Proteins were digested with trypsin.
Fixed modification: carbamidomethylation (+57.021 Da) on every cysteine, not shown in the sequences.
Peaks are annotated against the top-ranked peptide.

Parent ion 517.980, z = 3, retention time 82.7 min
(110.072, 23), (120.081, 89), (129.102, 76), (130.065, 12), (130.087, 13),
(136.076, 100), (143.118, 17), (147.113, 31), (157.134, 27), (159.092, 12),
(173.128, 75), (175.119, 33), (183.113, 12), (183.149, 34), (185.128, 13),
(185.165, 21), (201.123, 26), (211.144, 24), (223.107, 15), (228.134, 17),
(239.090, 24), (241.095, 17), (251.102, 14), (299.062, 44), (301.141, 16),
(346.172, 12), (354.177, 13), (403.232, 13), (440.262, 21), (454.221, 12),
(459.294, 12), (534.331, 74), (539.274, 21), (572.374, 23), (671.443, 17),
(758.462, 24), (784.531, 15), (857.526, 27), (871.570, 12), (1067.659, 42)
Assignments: [(175.119, "y1"), (228.134, "b2"), (354.177, "b4-H2O"), (534.331, "y10²⁺"), (758.462, "y7"), (857.526, "y8"), (1067.659, "y10")]
Call: INGSIPIVAEAIAKR
Conf.: 90%
Modifications: none
Elemental formula: C69H122N20O20
Calculated monoisotopic mass: 1550.9144 Da
Share of listed intensity explained: 20%